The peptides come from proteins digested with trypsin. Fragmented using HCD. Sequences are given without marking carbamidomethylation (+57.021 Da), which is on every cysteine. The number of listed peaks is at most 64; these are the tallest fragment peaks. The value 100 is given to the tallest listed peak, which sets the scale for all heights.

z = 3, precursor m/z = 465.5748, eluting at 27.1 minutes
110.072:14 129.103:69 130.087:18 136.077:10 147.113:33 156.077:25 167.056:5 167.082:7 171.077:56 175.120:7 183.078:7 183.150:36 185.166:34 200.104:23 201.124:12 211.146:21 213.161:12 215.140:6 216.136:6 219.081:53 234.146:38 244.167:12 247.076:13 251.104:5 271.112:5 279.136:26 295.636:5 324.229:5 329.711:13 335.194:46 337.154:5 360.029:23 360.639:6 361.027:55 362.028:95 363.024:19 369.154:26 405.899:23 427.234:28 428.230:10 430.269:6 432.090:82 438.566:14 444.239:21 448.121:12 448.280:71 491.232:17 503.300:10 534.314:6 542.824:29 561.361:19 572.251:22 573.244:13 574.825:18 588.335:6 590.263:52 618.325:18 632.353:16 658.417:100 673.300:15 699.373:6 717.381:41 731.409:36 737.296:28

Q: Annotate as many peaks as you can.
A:
658.417,y6+
448.280,y4+
129.103,y1-H2O+
219.081,a2+
590.263,b5+
335.194,y3+
234.146,y2+
147.113,y1+
542.824,y10-CH4SO++
737.296,b6+
427.234,y11+++
369.154,b6++
572.251,b5-H2O+
444.239,precursor-CH4SO+++
561.361,y5+
574.825,y10++
130.087,y1-NH3+
491.232,KTNM(+15.99) internal
673.300,b6-CH4SO+
329.711,y6++
247.076,b2+
430.269,y4-H2O+
360.639,b6-NH3++
216.136,y2-H2O+
324.229,PII internal
295.636,b5++

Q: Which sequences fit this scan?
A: DMKTNM(+15.99)PIITSK, 99%